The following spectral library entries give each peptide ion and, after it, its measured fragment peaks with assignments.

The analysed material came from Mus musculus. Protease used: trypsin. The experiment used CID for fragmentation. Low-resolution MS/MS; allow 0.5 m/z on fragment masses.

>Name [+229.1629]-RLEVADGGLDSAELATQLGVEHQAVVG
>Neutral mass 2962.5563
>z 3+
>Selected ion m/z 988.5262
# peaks
930.70; 100 = b25+++
897.68; 30 = b24+++
963.80; 26 = b26+++
1395.56; 14 = b25++
1035.37; 10 = b18++
964.53; 9
963.03; 8
828.45; 7 = b14++
954.28; 6
943.32; 6
921.39; 6
457.48; 6 = b6++
874.29; 6
932.36; 6
1246.19; 5 = b22++
863.85; 5
914.82; 5
967.99; 5
980.59; 4
1113.65; 4
1135.35; 4
873.58; 4
1034.57; 4
1346.06; 4
953.39; 4
976.45; 4
1178.12; 4
771.90; 3 = b13++
925.20; 3
899.01; 3
1247.09; 3
628.11; 3
570.53; 3
973.08; 3
970.63; 3 = b7
1063.59; 3 = b19++
1155.00; 3
924.47; 3
1198.94; 3
977.08; 3
895.25; 3
1026.73; 3
897.07; 3
1394.86; 3
1064.51; 3
1227.71; 2
864.58; 2
948.51; 2
1309.48; 2
1112.87; 2
1163.21; 2
1237.40; 2
957.28; 2
1008.20; 2
1060.44; 2
1069.16; 2
1136.29; 2
896.20; 2
1355.92; 2
906.99; 2
1346.82; 2
966.25; 2
1124.34; 2
1047.83; 2
960.06; 2
707.46; 2
610.21; 2
933.14; 2
920.68; 2
969.62; 2
967.30; 1
887.37; 1
1299.37; 1
1209.85; 1
851.37; 1
931.71; 1
1081.55; 1
1267.55; 1
952.03; 1
1071.63; 1
1154.02; 1
962.02; 1
1030.65; 1
1027.47; 1
906.09; 1
1730.66; 1
978.68; 1
947.89; 1
1198.28; 1
1102.16; 1
1200.35; 1
1067.49; 1
900.17; 1
938.70; 1
473.07; 1
946.03; 1
532.28; 1
912.85; 1
940.83; 1
1032.11; 1
END
Match confidence: high, 99%

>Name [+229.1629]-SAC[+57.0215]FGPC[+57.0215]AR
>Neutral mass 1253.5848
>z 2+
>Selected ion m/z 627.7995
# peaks
574.09; 100
618.86; 90 = parent-H2O++
752.15; 64 = b5
1097.20; 40
595.71; 40
582.18; 34
695.15; 32 = b4
1098.28; 31
1099.24; 29
1100.24; 29
612.89; 28
1096.21; 25
548.28; 25
573.21; 22
560.10; 22 = y5
1080.30; 22 = b8
938.12; 22 = y8
592.65; 21
575.02; 20
601.39; 20
1025.15; 19
587.28; 19
230.16; 18
606.67; 16
621.94; 14
1009.35; 14 = b7
867.11; 14 = y7
317.32; 13
486.11; 11 = y4-NH3
616.76; 11
707.19; 11 = y6
605.71; 10
599.17; 9
557.80; 9
607.64; 9
543.12; 9 = y5-NH3
376.50; 9
677.27; 8
388.13; 8 = b2
1026.11; 7
604.63; 7
596.36; 7
622.95; 7
520.13; 7 = a3
614.47; 7
615.50; 7
424.84; 6
728.30; 6
696.08; 6 = b4 M+1
553.19; 6
503.09; 6 = y4
609.88; 6
918.28; 6
1101.34; 6
588.15; 6
753.15; 6 = b5 M+1
569.77; 6
1081.50; 6 = b8 M+1
554.64; 5
593.26; 5
603.76; 5
1052.12; 5
539.14; 5
360.22; 5
597.82; 5
693.57; 5
577.11; 5
258.06; 5
495.28; 5
862.32; 4
667.16; 4 = a4
586.31; 4
708.13; 4 = y6 M+1
540.22; 4
561.22; 4 = y5 M+1
597.03; 4
443.19; 4
634.99; 3
617.53; 3
849.57; 3
690.23; 3
863.03; 3
433.79; 3
246.25; 3
329.19; 3
459.83; 3
638.49; 3
389.12; 3
528.67; 3
590.46; 3
578.83; 3
602.97; 3
565.26; 3
931.26; 3
582.83; 3
566.41; 3
505.09; 3
315.16; 3
521.33; 3
770.18; 3
END
Match confidence: high, 99%

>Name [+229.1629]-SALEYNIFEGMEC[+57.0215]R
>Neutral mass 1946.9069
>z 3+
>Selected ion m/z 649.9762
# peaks
510.81; 100 = b7++
632.24; 86
584.29; 69 = b8++
928.32; 58 = y7
614.69; 48
464.51; 46 = y7++
677.39; 42 = b10++
1020.52; 39 = b7
742.81; 31 = b11++
907.26; 31 = b6
640.63; 30
781.09; 27 = y6 or y12++
335.16; 22 = y2
628.77; 20
630.20; 19 = b4
608.94; 18
634.69; 18
625.41; 17
643.97; 17 = parent-H2O+++
454.36; 16 = b6++
637.83; 15
807.23; 15 = b12++ or y13-H2O++
595.10; 13 = y4
575.91; 12
908.31; 10 = b6 M+1
636.61; 9
638.78; 7
521.34; 7
718.48; 7
277.11; 7
599.98; 7
635.63; 6
793.27; 6 = b5
652.09; 6 = y5
692.30; 6
782.12; 6
784.69; 6
496.84; 6
278.08; 6
591.27; 6
642.75; 6
613.44; 5
787.21; 5
887.60; 5
622.31; 5
910.08; 5
446.67; 5
629.49; 5
607.48; 5
623.20; 5
653.19; 5
612.15; 5
609.65; 5
726.92; 5
611.21; 4
605.05; 4
701.22; 4
631.27; 4 = b4 M+1
376.36; 4
623.90; 4
723.36; 4
501.20; 4 = b3
577.20; 4
557.96; 4
732.64; 4
794.29; 4 = b5 M+1
620.85; 4
334.06; 4
537.19; 3
956.25; 3
1041.16; 3
455.73; 3
679.08; 3
680.73; 3
568.41; 3
573.19; 3
561.17; 3
594.23; 3
886.99; 3
593.35; 3
490.31; 3
619.88; 3
588.23; 3
690.34; 3
744.29; 3
586.13; 3
892.70; 3
773.40; 3
574.24; 3
578.09; 3
598.75; 3
741.31; 3
702.00; 3
230.22; 3
689.10; 3
602.40; 3
473.28; 3 = a3
596.35; 3
627.93; 2
668.50; 2
END
Match confidence: high, 99%

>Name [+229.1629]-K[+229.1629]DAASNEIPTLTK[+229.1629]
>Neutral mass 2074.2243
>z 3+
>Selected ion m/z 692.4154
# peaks
644.26; 100 = b8++
788.24; 52 = y5
587.78; 30 = b7++
686.35; 20 = parent-H2O+++
670.58; 10
394.76; 9 = y5++
850.22; 9 = b12++
477.18; 9 = y2
376.17; 8 = y1
674.27; 8 = a2 or y4-NH3
789.38; 7 = y5 M+1
671.49; 7
680.53; 6
590.08; 6
630.27; 6
736.13; 5
539.57; 5
729.92; 5
643.49; 5
1287.48; 5 = b8
653.70; 5
799.85; 4 = b11++
657.55; 4
637.97; 4
629.15; 4
802.11; 4
759.02; 3
665.68; 3
683.30; 3
675.18; 3
639.05; 3
664.18; 3
1288.58; 3 = b8 M+1
351.70; 3 = b2++
523.33; 3 = b6++
616.01; 3
712.20; 3
790.77; 3
645.67; 3
635.78; 3
651.46; 3
758.21; 3
666.33; 2
959.42; 2
793.49; 2
853.85; 2
706.19; 2
901.38; 2 = y6
527.23; 2
677.06; 2
768.59; 2
801.13; 2
841.78; 2
841.05; 2
676.05; 2
781.88; 2
377.13; 2 = y1 M+1
960.36; 2
785.17; 2
819.12; 2
490.21; 2
750.14; 2
640.21; 2
660.22; 2
734.31; 2
787.25; 2
597.47; 2
578.27; 2
760.29; 2
661.92; 1
770.16; 1
767.82; 1
632.17; 1
599.12; 1
743.25; 1
771.02; 1
668.18; 1
681.73; 1
478.07; 1 = y2 M+1
672.35; 1
576.04; 1
720.98; 1
581.09; 1
368.59; 1
677.92; 1
385.84; 1
230.14; 1
605.04; 1
647.91; 1
451.15; 1
636.82; 1
615.21; 1
713.69; 1
635.07; 1
1174.18; 1
805.49; 1
961.30; 1
1077.74; 1
902.30; 1 = y6 M+1
487.17; 1
END
Match confidence: high, 99%

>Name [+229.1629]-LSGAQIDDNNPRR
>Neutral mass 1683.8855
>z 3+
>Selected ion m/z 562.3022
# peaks
386.20; 100 = y6++
328.71; 95 = y5++
755.83; 82 = b12++
764.85; 72
553.24; 50
556.41; 47 = parent-H2O+++
1029.54; 42 = b8
914.30; 39 = b7
530.22; 37 = a4
540.65; 28
686.15; 26 = b5
526.91; 20
535.81; 18
537.70; 15
175.07; 13 = y1
671.67; 13 = y12++
915.32; 12 = b7 M+1
544.06; 11
320.13; 10
869.05; 9
487.15; 9 = b3
376.09; 8
411.08; 8 = y3-NH3
532.33; 8
558.07; 7
548.11; 7
763.53; 7
377.75; 7
271.74; 7
687.06; 7 = b5 M+1
521.40; 6
728.20; 6
550.26; 6
741.67; 6
230.11; 6
747.08; 6
552.12; 5
505.61; 5
343.14; 5 = b1
492.26; 5
500.01; 5
596.79; 5
509.50; 5
482.05; 5
753.98; 5
531.32; 4
545.22; 4
430.14; 4 = b2
546.51; 4
623.69; 4
214.75; 4
541.92; 4
656.11; 4 = y5
428.10; 4 = y3
547.23; 4
554.56; 4
377.02; 4
513.14; 4
535.01; 4
851.71; 4
771.17; 4 = y6
799.24; 4 = b6
582.81; 4
447.28; 4
263.16; 4
666.41; 3
966.21; 3
574.79; 3
320.91; 3
515.87; 3
886.19; 3 = y7
628.12; 3
229.23; 3
501.79; 3
412.08; 3
628.86; 3
549.23; 3
870.03; 3
460.81; 3
508.29; 3
489.38; 3
965.17; 3
311.53; 3
518.07; 3
504.25; 3
391.55; 3
491.39; 3
459.36; 3
512.13; 3
658.28; 3
470.04; 3
279.52; 3
254.14; 3
536.52; 2
639.11; 2
897.00; 2
448.33; 2
212.11; 2
369.51; 2
605.70; 2
END
Match confidence: high, 99%